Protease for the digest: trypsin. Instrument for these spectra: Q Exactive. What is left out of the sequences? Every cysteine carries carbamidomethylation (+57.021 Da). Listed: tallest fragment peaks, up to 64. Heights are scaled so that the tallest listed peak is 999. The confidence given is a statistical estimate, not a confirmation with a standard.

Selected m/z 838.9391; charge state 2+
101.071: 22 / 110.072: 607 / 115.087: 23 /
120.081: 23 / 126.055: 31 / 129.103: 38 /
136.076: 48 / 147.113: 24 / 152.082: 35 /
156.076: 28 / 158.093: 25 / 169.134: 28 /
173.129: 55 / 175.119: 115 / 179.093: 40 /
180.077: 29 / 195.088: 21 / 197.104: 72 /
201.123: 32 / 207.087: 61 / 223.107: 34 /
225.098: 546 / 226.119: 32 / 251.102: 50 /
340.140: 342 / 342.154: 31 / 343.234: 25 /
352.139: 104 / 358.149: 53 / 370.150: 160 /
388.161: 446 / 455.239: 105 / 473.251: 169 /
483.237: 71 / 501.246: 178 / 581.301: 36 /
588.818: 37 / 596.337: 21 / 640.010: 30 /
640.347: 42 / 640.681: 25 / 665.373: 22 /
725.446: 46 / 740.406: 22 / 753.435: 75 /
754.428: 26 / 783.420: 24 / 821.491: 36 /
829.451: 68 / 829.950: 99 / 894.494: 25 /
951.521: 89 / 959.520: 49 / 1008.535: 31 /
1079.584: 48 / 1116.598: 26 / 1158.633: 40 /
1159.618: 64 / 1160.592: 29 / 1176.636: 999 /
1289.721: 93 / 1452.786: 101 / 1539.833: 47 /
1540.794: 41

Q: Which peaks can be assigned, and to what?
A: 175.119 is y1 +R, 581.301 is y5, 894.494 is y8 +SLI, 951.521 is y9 +G, 1079.584 is y10 +Q, 1176.636 is y11 +P, 588.818 is y11^2, 1289.721 is y12 +I, 1452.786 is y13 +Y, 225.098 is b2 +HS, 388.161 is b3 +Y, 501.246 is b4 +I, 158.093 is y1-NH3, 1158.633 is y11-H2O, 1159.618 is y11-NH3, 207.087 is b2-H2O, 370.150 is b3-H2O, 483.237 is b4-H2O, 197.104 is a2, 473.251 is a4, 173.129 is internal SL-CO, 201.123 is internal SL, 223.107 is internal SY-CO, 226.119 is internal PQ, 251.102 is internal SY, 596.337 is internal PQGSLI, 101.071 is imm. Q, 110.072 is imm. H, 136.076 is imm. Y

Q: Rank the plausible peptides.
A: HSYIPQGSLISYGVR (prob. 99%)

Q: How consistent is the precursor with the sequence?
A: Theory gives m/z 838.9414; the error is then -2.7 ppm.